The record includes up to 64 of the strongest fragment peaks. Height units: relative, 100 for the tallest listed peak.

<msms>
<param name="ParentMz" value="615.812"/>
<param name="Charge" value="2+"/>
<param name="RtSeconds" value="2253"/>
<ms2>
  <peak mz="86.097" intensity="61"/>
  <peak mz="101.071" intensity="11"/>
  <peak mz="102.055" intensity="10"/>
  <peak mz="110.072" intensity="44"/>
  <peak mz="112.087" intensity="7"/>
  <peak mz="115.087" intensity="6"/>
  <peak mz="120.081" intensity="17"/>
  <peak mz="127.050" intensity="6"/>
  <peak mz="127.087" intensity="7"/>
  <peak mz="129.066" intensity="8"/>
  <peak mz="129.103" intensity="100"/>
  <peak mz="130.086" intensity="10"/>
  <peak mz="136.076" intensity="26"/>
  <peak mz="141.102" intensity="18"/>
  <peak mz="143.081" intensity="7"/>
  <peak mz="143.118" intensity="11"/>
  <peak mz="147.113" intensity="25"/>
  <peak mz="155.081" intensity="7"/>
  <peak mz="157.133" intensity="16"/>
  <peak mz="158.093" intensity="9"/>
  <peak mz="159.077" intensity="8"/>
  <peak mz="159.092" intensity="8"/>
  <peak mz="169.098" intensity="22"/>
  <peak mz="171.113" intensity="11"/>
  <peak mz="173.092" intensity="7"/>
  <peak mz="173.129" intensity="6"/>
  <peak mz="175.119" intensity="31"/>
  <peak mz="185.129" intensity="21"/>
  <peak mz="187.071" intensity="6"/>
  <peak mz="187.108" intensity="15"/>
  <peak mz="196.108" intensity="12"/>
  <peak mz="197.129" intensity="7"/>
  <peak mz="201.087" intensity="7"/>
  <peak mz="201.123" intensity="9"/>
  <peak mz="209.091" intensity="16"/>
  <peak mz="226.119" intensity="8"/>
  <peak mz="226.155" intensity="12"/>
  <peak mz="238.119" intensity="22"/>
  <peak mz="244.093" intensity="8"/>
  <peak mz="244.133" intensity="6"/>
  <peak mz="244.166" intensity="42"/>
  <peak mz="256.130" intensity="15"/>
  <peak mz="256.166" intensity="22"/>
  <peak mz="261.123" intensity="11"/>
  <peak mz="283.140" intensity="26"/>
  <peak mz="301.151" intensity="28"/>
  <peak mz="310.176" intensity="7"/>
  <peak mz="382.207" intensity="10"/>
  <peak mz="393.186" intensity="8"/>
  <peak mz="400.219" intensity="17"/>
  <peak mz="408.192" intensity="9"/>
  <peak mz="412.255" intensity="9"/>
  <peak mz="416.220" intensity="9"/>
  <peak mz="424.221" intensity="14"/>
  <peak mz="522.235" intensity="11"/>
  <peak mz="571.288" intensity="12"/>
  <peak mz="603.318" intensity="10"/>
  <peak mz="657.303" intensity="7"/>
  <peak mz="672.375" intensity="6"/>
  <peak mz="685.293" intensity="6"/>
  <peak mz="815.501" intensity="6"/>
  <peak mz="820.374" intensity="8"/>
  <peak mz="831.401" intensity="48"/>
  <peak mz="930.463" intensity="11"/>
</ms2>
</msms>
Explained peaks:
* 147.113 = y1 +K
* 310.176 = y2 +Y
* 424.221 = y3 +N
* 571.288 = y4 +F
* 831.401 = y6 +PY
* 930.463 = y7 +V
* 301.151 = b2 +DK[Carbamidomethyl]
* 400.219 = b3 +V
* 129.103 = y1-H2O
* 130.086 = y1-NH3
* 283.140 = b2-H2O
* 382.207 = b3-H2O
* 408.192 = internal PYF
* 522.235 = internal PYFN
* 120.081 = immonium F
* 136.076 = immonium Y
Proposed sequence: DK[Carbamidomethyl]VPYFNYK
Assignment confidence: 45%
Alternatives: [Carbamidomethyl]-DKVPYFNYK 20%; D[Carbamidomethyl]KVPYFNYK 10%; something else 25%
The fragments leave the site open.

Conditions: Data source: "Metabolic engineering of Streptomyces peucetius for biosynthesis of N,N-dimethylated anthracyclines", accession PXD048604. Source organism: Streptomyces peucetius subsp. caesius. Protease: trypsin. MS/MS on Q Exactive HF, fragmentation by HCD.